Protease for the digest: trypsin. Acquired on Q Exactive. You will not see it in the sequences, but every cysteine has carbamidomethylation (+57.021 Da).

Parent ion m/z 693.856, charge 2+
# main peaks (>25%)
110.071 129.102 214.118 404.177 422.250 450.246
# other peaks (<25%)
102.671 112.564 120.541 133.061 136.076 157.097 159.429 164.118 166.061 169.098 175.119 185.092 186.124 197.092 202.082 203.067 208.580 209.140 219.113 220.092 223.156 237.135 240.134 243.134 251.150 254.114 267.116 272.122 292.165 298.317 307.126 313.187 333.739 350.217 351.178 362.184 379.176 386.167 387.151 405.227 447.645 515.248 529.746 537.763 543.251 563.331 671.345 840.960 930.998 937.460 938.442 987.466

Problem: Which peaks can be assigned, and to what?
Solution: y1 +N (133.061), y2 +S (220.092), y3 +S (307.126), y4 +P (404.177), y8 (937.460), y9(2+) +H (537.763), b2 +VN (214.118), b3 +V (313.187), b4 +H (450.246), b5 +I (563.331), y2-H2O (202.082), y2-NH3 (203.067), y4-H2O (386.167), y4-NH3 (387.151), y5-NH3 (515.248), b2-NH3 (197.092), a2 (186.124), a4 (422.250), int PS-CO (157.097), int PS (185.092), int VH-CO (209.140), int HI-CO (223.156), int VH (237.135), int IE (243.134), int HI (251.150), int PSS-H2O (254.114), int PSS (272.122), int YK (292.165), int VHI (350.217), int NVH (351.178), immonium H (110.071), immonium Y (136.076)

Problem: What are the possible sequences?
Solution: VNVHIEYKPSSN [firm]